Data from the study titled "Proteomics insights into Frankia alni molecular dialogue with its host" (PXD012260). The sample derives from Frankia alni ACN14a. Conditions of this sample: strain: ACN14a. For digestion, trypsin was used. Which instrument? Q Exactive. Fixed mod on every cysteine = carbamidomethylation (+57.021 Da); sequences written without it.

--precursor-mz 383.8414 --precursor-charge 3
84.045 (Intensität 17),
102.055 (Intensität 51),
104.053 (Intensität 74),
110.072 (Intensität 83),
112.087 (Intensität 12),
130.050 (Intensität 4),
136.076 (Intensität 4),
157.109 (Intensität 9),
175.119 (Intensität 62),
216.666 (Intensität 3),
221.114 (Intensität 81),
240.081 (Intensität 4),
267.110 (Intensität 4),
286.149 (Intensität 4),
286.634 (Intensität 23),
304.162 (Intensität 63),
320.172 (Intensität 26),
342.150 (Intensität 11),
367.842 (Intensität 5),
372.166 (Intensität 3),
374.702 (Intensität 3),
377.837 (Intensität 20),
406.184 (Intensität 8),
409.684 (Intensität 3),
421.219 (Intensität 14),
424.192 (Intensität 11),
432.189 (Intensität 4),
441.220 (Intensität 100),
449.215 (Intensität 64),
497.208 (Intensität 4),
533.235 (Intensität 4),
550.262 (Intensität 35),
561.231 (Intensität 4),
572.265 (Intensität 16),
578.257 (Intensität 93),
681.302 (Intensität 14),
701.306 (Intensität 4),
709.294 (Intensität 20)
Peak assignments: {"84.045": "imm. E-H2O", "102.055": "imm. E", "104.053": "imm. M", "110.072": "imm. H", "112.087": "imm. R-NH3", "136.076": "imm. Y", "157.109": "y_1-H2O", "175.119": "y_1", "221.114": "y_3++", "267.110": "internal HE", "286.149": "y_2-H2O", "286.634": "y_4++", "304.162": "y_2", "320.172": "b_2", "342.150": "y_5-H2O++", "377.837": "parent-H2O+++", "421.219": "a_3", "424.192": "y_3-NH3", "432.189": "b_3-NH3", "441.220": "y_3", "449.215": "b_3", "497.208": "y_7++", "550.262": "a_4", "561.231": "b_4-NH3", "572.265": "y_4", "578.257": "b_4", "681.302": "a_5", "701.306": "y_5", "709.294": "b_5"}
Ranked matches:
* RYEEMHER	firm, 99%
Chemical formula: C47H72N16O16S; Monoisotopic mass: 1148.5033 Da; Precursor error: -0.8 ppm; From protein: Methyltransferase (FRAAL4892, Q0RG56); Neutral mass: 1148.502 Da; Order not shown by the fragments: none